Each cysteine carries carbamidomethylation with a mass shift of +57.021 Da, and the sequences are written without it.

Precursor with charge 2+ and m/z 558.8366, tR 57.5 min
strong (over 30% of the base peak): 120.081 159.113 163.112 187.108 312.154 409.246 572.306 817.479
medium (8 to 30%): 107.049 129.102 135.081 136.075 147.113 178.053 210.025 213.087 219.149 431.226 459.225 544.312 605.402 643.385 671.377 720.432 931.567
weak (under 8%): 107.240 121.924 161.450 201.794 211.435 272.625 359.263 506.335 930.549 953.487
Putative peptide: SVIPDVFLVK 99%
PTMs: none; Calculated monoisotopic mass: 1115.6590 Da; Precursor error: -0.4 ppm; Share of listed intensity explained: 69%; Measured neutral mass: 1115.659 Da
Fragment ions: 120.081 -> Imm-F | 129.102 -> y1-H2O | 147.113 -> y1 | 159.113 -> a2 | 187.108 -> b2 | 213.087 -> internal-PD | 312.154 -> internal-PDV | 359.263 -> y3 | 409.246 -> y7++ | 459.225 -> internal-PDVF | 506.335 -> y4 | 572.306 -> internal-PDVFL | 605.402 -> y5 | 671.377 -> internal-PDVFLV | 720.432 -> y6 | 817.479 -> y7 | 930.549 -> y8

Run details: Proteins were subjected to digestion with trypsin. Instrument = Q Exactive; fragmentation = HCD.